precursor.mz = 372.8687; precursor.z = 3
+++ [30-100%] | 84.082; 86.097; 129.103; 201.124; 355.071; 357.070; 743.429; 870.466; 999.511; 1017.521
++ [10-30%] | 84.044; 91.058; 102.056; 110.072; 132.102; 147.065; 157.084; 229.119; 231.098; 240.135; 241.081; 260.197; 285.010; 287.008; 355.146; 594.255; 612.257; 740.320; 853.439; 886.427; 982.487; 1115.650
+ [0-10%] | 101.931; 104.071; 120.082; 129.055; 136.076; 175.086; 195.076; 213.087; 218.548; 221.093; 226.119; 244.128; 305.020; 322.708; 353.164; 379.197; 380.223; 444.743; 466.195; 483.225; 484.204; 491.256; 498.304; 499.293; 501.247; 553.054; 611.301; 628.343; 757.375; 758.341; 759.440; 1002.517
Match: VEEDKQQKI [99%]
Modifications: none | Monoisotopic mass: 1115.5823 Da | Error: +1.8 ppm | Backbone bonds with an ion: 6 of 8 | Source protein: Calcium homeostasis endoplasmic reticulum protein (CHERP, Q8IWX8) | Residues: 252-260 | Species: Homo sapiens | Neutral mass: 1115.584 Da
Interpreted peaks: 132.102: y1, 260.197: y2, 322.708: y5++, 759.440: y6, 380.223: y6++, 444.743: y7++, 1017.521: y8, 229.119: b2, 498.304: y4-H2O, 499.293: y4-NH3, 870.466: y7-H2O, 999.511: y8-H2O, 201.124: a2, 84.044: immonium E-H2O, 84.082: immonium K-NH3, 86.097: immonium L/I, 102.056: immonium E

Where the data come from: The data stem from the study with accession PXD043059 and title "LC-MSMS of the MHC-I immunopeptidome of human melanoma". The analysed material came from Homo sapiens. The sample: extract: MHC class I immunoprecipitated peptides. Digestion enzyme: none used. Mass spectrometer: orbitrap.